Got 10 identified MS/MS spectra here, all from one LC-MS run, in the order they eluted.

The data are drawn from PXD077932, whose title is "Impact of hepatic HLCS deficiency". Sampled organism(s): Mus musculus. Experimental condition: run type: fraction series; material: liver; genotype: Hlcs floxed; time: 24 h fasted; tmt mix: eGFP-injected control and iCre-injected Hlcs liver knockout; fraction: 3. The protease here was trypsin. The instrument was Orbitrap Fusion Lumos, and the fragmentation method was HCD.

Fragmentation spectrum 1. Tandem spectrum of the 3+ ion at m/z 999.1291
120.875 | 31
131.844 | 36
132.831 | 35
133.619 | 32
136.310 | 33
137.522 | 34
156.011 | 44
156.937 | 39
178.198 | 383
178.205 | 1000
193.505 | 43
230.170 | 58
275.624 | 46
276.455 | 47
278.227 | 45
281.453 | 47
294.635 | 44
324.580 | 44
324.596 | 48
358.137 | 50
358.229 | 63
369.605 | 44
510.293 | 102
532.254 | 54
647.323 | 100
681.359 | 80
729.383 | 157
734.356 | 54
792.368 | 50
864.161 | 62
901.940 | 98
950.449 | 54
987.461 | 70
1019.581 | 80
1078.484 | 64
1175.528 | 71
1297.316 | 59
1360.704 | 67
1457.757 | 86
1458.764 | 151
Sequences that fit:
1) [TMT6plex]-QSSDSGSAEN[Deamidated]GQC[Carbamidomethyl]PPEDSSAGANRK[TMT6plex] (90%)
Modified residues: a TMT 6/10/11-plex tag on the N-terminus, deamidation on N10, carbamidomethylation on C13 and a TMT 6/10/11-plex tag on K25
Explained intensity: 31%
What each peak is: y8 at 1019.58, y8(2+) at 510.29, y11 at 1360.70, y12 at 1457.76, y12(2+) at 729.38, y15(2+) at 901.94, b1 at 358.23, b4 at 647.32, b5 at 734.36, b9 at 1078.48, y16-18(2+) at 950.45, intact tag at 230.17, y12 isotope at 1458.76

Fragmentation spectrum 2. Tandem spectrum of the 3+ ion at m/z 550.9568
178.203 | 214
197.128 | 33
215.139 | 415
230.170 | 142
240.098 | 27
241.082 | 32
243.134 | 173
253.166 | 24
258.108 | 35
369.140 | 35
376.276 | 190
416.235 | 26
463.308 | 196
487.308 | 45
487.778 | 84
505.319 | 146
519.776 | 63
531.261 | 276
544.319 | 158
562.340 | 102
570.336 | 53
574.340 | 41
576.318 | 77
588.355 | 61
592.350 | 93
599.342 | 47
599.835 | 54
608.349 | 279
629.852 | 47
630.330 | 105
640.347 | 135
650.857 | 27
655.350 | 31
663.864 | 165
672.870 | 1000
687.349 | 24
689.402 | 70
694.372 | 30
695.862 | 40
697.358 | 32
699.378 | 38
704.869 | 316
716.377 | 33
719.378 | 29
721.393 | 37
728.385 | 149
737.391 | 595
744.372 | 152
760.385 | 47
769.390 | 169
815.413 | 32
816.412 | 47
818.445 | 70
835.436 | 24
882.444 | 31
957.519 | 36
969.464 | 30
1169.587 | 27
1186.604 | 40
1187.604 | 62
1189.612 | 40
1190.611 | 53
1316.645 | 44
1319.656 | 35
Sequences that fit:
1) [TMT6plex]-ADDVNANEESK[TMT6plex] at M+1 (90%)
Modified residues: a TMT 6/10/11-plex tag on the N-terminus and a TMT 6/10/11-plex tag on K11
Explained intensity: 20%
What each peak is: y1 at 376.28, y2 at 463.31, y3 at 592.35, y4 at 721.39, y5 at 835.44, b2 at 416.24, b3 at 531.26, b4 at 630.33, b5 at 744.37, b6 at 815.41, y3-18 at 574.34, a5 at 716.38, intact tag at 230.17, b6 isotope at 816.41

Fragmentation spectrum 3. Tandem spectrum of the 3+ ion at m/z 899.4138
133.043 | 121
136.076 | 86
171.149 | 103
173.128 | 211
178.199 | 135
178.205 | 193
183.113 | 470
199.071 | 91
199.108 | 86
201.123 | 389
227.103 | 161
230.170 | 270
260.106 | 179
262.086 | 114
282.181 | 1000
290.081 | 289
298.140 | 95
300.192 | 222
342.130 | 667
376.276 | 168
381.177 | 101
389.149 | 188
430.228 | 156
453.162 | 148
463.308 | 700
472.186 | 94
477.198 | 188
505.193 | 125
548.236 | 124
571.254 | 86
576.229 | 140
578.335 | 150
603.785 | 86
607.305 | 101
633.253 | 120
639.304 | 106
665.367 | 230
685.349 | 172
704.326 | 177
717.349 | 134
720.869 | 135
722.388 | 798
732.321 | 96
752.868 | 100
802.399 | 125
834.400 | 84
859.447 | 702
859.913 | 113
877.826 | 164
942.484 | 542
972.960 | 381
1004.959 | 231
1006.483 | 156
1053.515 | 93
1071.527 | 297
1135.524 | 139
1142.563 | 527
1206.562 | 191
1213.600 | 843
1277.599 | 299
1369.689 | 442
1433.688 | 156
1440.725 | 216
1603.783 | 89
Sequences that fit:
1) VTVVC[Carbamidomethyl]EPEDYAGVAAEM[Oxidation]HGSDSK[TMT6plex] (99%)
Modified residues: carbamidomethylation on C5, oxidation on M17 and a TMT 6/10/11-plex tag on K23
Explained intensity: 87%
What each peak is: y1 at 376.28, y2 at 463.31, y3 at 578.34, y4 at 665.37, y5 at 722.39, y6 at 859.45, y6(2+) at 430.23, y7 at 1006.48, y8 at 1135.52, y9 at 1206.56, y9(2+) at 603.79, y10 at 1277.60, y10(2+) at 639.30, y12 at 1433.69, y12(2+) at 717.35, y13(2+) at 752.87, y14(2+) at 834.40, y17(2+) at 1004.96, b2 at 201.12, b3 at 300.19, y7-64 at 942.48, y8-64 at 1071.53, y9-64 at 1142.56, y10-64 at 1213.60, y10-64(2+) at 607.31, y12-64 at 1369.69, y12-64(2+) at 685.35, y13-64 at 1440.73, y13-64(2+) at 720.87, y14-64 at 1603.78, y14-64(2+) at 802.40, y17-64(2+) at 972.96, b2-18 at 183.11, b3-18 at 282.18, a2 at 173.13, EP-28 internal at 199.11, EP internal at 227.10, VC[Carbamidomethyl] internal at 260.11, C[Carbamidomethyl]E-28 internal at 262.09, C[Carbamidomethyl]E internal at 290.08, PED internal at 342.13, VC[Carbamidomethyl]E internal at 389.15, PEDY internal at 505.19, PEDYA internal at 576.23, PEDYAG internal at 633.25, imm. C(cam) at 133.04, imm. Y at 136.08, intact tag at 230.17

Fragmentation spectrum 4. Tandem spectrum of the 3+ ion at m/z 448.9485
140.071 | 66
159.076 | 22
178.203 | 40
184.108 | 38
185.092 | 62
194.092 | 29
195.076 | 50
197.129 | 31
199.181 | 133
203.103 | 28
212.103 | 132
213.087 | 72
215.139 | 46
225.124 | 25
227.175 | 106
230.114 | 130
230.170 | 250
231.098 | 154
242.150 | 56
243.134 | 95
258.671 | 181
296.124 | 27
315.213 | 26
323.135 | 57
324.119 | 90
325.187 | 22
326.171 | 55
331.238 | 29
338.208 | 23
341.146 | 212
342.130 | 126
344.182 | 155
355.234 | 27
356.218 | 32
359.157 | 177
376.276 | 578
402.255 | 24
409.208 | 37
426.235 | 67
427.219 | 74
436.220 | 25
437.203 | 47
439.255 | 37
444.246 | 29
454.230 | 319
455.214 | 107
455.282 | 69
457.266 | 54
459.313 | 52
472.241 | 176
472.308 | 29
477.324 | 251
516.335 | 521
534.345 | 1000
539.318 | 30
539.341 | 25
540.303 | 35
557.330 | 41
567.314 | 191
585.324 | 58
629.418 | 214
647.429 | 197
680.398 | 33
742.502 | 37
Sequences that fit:
1) QTELLLLGTK[TMT6plex] (99%)
Modified residues: a TMT 6/10/11-plex tag on K10
Explained intensity: 84%
What each peak is: y1 at 376.28, y2 at 477.32, y3 at 534.35, y4 at 647.43, b2 at 230.11, b3 at 359.16, b4 at 472.24, b5 at 585.32, y2-18 at 459.31, y3-18 at 516.34, y3-18(2+) at 258.67, y4-18 at 629.42, y4-18(2+) at 315.21, y5-18 at 742.50, b2-18 at 212.10, b2-17 at 213.09, b3-18 at 341.15, b3-17 at 342.13, b4-18 at 454.23, b4-17 at 455.21, b5-18 at 567.31, b6-18 at 680.40, a4 at 444.25, a5 at 557.33, GT internal at 159.08, LL-28 internal at 199.18, TE-28 internal at 203.10, EL-28 internal at 215.14, EL-18 internal at 225.12, LL internal at 227.18, TE internal at 231.10, EL internal at 243.13, TEL-18 internal at 326.17, ELL-18 internal at 338.21, TEL internal at 344.18, ELL internal at 356.22, TELL internal at 457.27, intact tag at 230.17

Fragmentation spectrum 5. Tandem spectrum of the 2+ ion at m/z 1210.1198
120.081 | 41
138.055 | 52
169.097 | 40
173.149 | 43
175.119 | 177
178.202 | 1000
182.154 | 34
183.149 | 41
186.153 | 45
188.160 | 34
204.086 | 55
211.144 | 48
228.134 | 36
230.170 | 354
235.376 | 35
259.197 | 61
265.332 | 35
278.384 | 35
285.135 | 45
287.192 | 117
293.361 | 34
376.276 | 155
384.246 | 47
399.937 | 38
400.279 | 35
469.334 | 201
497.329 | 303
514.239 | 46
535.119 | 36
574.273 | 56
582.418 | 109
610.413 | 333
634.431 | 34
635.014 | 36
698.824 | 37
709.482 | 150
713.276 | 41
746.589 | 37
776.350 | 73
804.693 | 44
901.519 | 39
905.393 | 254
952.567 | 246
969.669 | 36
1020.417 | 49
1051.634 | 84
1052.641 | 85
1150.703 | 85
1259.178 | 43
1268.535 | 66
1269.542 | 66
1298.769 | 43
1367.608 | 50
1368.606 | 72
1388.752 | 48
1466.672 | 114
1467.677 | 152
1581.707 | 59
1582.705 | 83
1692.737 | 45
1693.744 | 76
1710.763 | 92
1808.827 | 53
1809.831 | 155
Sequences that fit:
1) [TMT6plex]-GPLLVQDVVFTDEMAHFDR at M+1 (99%)
Modified residues: a TMT 6/10/11-plex tag on the N-terminus
Explained intensity: 64%
What each peak is: y1 at 175.12, y4 at 574.27, y6 at 776.35, y7 at 905.39, y8 at 1020.42, y10 at 1268.54, y11 at 1367.61, y12 at 1466.67, y13 at 1581.71, y15 at 1808.83, b1 at 287.19, b2 at 384.25, b3 at 497.33, b4 at 610.41, b5 at 709.48, b7 at 952.57, b8 at 1051.63, b9 at 1150.70, y14-17 at 1692.74, a1 at 259.20, a3 at 469.33, a4 at 582.42, PL-28 internal at 183.15, PL internal at 211.14, VQ internal at 228.13, HF internal at 285.14, imm. F at 120.08, intact tag at 230.17, b8 isotope at 1052.64, y10 isotope at 1269.54, y11 isotope at 1368.61, y12 isotope at 1467.68, y13 isotope at 1582.71, y14-17 isotope at 1693.74, y15 isotope at 1809.83

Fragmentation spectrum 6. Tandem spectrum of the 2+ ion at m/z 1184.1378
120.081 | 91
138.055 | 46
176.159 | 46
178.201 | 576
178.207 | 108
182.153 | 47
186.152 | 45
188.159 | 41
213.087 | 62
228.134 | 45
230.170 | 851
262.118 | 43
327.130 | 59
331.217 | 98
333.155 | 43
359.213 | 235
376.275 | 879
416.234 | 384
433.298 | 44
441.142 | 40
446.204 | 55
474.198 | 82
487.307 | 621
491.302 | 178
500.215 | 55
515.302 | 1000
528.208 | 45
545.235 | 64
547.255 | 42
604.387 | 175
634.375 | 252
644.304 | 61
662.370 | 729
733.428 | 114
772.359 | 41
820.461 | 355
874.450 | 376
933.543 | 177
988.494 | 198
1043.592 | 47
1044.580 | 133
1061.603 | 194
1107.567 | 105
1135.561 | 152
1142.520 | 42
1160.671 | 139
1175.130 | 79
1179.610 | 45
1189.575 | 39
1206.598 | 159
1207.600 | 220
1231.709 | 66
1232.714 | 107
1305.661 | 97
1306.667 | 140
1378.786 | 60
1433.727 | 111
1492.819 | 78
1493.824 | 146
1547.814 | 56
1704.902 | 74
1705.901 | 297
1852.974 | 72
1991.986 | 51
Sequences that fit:
1) [TMT6plex]-EGVFPDNFAVQISELDK[TMT6plex] at M+1 (99%)
Modified residues: a TMT 6/10/11-plex tag on the N-terminus and a TMT 6/10/11-plex tag on K17
Explained intensity: 87%
What each peak is: y1 at 376.28, y2 at 491.30, y3 at 604.39, y4 at 733.43, y5 at 820.46, y6 at 933.54, y7 at 1061.60, y8 at 1160.67, y9 at 1231.71, y10 at 1378.79, y11 at 1492.82, y13 at 1704.90, b1 at 359.21, b2 at 416.23, b3 at 515.30, b4 at 662.37, b6 at 874.45, b7 at 988.49, b8 at 1135.56, b9 at 1206.60, b10 at 1305.66, b11 at 1433.73, y7-18 at 1043.59, y7-17 at 1044.58, b9-17 at 1189.58, a1 at 331.22, a3 at 487.31, a4 at 634.38, a8 at 1107.57, p-17(2+) at 1175.13, PD internal at 213.09, VQ internal at 228.13, NF internal at 262.12, PDN internal at 327.13, NFA internal at 333.16, FPDN internal at 474.20, PDNFA internal at 545.24, PDNFAV internal at 644.30, imm. F at 120.08, intact tag at 230.17, b9 isotope at 1207.60, y9 isotope at 1232.71, b10 isotope at 1306.67, y11 isotope at 1493.82, y13 isotope at 1705.90

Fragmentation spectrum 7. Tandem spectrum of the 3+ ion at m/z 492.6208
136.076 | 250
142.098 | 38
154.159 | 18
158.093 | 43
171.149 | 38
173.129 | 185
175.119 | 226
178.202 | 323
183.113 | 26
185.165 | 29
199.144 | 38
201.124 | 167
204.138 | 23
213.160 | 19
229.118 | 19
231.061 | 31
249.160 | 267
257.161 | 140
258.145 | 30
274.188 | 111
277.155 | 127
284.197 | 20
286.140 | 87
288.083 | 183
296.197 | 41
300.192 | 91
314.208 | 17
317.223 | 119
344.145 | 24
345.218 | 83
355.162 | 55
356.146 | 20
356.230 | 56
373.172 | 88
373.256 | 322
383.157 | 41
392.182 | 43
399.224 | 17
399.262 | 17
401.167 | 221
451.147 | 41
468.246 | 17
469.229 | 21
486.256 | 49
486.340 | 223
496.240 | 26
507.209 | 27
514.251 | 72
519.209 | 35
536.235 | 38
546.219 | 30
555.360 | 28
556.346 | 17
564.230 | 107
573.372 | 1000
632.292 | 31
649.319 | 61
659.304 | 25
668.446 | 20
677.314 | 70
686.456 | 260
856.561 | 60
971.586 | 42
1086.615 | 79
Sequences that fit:
1) IYIDDGLISLVVR (99%)
Modified residues: none
Explained intensity: 78%
What each peak is: y1 at 175.12, y2 at 274.19, y3 at 373.26, y4 at 486.34, y5 at 573.37, y6 at 686.46, y8 at 856.56, y9 at 971.59, y10 at 1086.62, b2 at 277.16, b6 at 677.31, y1-17 at 158.09, y2-17 at 257.16, y3-17 at 356.23, y5-18 at 555.36, y5-17 at 556.35, y6-18 at 668.45, b6-18 at 659.30, a2 at 249.16, a6 at 649.32, VV-28 internal at 171.15, IS-28 internal at 173.13, IS-18 internal at 183.11, LV-28 internal at 185.17, VV internal at 199.14, IS internal at 201.12, LV internal at 213.16, ID internal at 229.12, DD internal at 231.06, GLI internal at 284.20, DGL internal at 286.14, DDG internal at 288.08, LIS-18 internal at 296.20, SLV internal at 300.19, LIS internal at 314.21, IDD internal at 344.15, YID internal at 392.18, DGLI internal at 399.22, SLVV internal at 399.26, IDDG internal at 401.17, YIDD internal at 507.21, imm. Y at 136.08

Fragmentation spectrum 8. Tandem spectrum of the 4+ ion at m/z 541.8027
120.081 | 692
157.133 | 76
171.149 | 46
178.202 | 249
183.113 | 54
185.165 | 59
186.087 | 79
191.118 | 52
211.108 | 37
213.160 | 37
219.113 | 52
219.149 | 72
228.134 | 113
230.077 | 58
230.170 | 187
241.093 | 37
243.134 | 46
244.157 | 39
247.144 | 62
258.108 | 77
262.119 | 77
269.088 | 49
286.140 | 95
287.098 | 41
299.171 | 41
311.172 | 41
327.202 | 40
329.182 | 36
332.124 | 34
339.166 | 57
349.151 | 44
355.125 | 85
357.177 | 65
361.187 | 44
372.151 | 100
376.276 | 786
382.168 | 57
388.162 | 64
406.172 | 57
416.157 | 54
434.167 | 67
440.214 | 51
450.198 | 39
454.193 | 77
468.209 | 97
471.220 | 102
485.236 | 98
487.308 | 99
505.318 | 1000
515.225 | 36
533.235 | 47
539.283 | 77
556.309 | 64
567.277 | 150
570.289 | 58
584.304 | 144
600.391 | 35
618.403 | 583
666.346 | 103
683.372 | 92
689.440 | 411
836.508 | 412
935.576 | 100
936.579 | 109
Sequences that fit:
1) LNAGEVVIGDGGFVFALEK[TMT6plex] (99%)
Modified residues: a TMT 6/10/11-plex tag on K19
Explained intensity: 80%
What each peak is: y1 at 376.28, y2 at 505.32, y3 at 618.40, y4 at 689.44, y5 at 836.51, y6 at 935.58, b2 at 228.13, b3 at 299.17, b5 at 485.24, b6 at 584.30, b7 at 683.37, y2-18 at 487.31, y2-18(2+) at 244.16, y3-18 at 600.39, b2-17 at 211.11, b4-17 at 339.17, b5-17 at 468.21, b6-17 at 567.28, b7-17 at 666.35, a6 at 556.31, VI-28 internal at 185.17, NA internal at 186.09, FA-28 internal at 191.12, VI internal at 213.16, FA internal at 219.11, FV-28 internal at 219.15, GDG internal at 230.08, LE internal at 243.13, FV internal at 247.14, AGE internal at 258.11, GGF internal at 262.12, GEV internal at 286.14, GDGG internal at 287.10, AGEV internal at 357.18, GGFV internal at 361.19, NAGE internal at 372.15, imm. F at 120.08, intact tag at 230.17, y6 isotope at 936.58

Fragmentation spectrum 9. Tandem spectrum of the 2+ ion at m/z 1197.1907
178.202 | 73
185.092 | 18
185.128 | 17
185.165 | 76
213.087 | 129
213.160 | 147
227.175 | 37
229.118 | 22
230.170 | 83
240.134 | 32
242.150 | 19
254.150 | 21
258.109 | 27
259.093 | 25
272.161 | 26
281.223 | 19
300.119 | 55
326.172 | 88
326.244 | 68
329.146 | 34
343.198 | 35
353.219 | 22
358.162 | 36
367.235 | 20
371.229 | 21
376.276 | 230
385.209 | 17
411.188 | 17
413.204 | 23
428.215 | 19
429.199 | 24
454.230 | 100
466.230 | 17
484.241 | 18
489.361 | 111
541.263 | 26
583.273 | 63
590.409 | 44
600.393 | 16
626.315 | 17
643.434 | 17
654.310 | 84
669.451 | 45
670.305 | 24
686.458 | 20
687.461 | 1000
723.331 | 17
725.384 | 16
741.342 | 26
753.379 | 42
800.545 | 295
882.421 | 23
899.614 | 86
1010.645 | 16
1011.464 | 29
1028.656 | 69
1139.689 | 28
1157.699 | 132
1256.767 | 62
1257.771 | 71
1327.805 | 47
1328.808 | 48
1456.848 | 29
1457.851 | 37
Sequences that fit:
1) VLLASPDLQEAVEEVLPTLK[TMT6plex] (99%)
Modified residues: a TMT 6/10/11-plex tag on K20
Explained intensity: 86%
What each peak is: y1 at 376.28, y2 at 489.36, y3 at 590.41, y4 at 687.46, y5 at 800.55, y6 at 899.61, y7 at 1028.66, y8 at 1157.70, y9 at 1256.77, y10 at 1327.81, y11 at 1456.85, b2 at 213.16, b3 at 326.24, y4-18 at 669.45, y7-18 at 1010.65, y8-18 at 1139.69, a2 at 185.17, SP internal at 185.09, LA internal at 185.13, PD internal at 213.09, LL internal at 227.18, DL internal at 229.12, LQ internal at 242.15, LAS-18 internal at 254.15, QE internal at 258.11, EE internal at 259.09, LAS internal at 272.16, SPD internal at 300.12, PDL internal at 326.17, QEA internal at 329.15, VEE internal at 358.16, SPDL internal at 413.20, QEAV internal at 428.22, EAVE internal at 429.20, PDLQ internal at 454.23, PDLQE internal at 583.27, PDLQEA internal at 654.31, intact tag at 230.17, y9 isotope at 1257.77, y10 isotope at 1328.81, y11 isotope at 1457.85

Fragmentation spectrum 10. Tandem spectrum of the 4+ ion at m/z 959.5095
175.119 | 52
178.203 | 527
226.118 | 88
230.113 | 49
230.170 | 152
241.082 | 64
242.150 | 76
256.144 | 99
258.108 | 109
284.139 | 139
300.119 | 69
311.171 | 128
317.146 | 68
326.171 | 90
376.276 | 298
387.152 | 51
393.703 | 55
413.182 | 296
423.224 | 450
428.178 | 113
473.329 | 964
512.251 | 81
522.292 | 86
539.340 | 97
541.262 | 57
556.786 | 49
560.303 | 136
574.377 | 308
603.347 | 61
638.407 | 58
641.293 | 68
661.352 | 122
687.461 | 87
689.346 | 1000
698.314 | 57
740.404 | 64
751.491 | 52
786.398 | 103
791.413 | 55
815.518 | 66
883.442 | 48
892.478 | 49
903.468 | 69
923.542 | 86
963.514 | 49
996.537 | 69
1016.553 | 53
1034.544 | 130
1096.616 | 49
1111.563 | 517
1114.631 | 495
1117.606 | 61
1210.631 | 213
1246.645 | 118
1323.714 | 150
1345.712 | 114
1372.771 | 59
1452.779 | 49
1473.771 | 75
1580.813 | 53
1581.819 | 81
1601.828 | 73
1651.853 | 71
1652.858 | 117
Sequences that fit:
1) [TMT6plex]-SGWEPPLDVLQEAPWEVEGLASVPSDQLTPK[TMT6plex] at M+2 (99%)
Modified residues: a TMT 6/10/11-plex tag on the N-terminus and a TMT 6/10/11-plex tag on K31
Explained intensity: 76%
What each peak is: y1 at 376.28, y2 at 473.33, y3 at 574.38, y4 at 687.46, y5 at 815.52, y8 at 1114.63, b3 at 560.30, b4 at 689.35, b5 at 786.40, b7 at 996.54, b8 at 1111.56, b9 at 1210.63, b10 at 1323.71, b12 at 1580.81, b13 at 1651.85, y8-18 at 1096.62, y17-17(2+) at 1034.54, y21-18(2+) at 1246.65, a4 at 661.35, QE-28 internal at 230.11, LQ internal at 242.15, PW-28 internal at 256.14, QE internal at 258.11, PW internal at 284.14, PSD internal at 300.12, PLD internal at 326.17, WEP internal at 413.18, PPLD internal at 423.22, PSDQ internal at 428.18, PWEV internal at 512.25, PPLDV internal at 522.29, PSDQL internal at 541.26, PWEVE internal at 641.29, PWEVEG internal at 698.31, intact tag at 230.17, b12 isotope at 1581.82, b13 isotope at 1652.86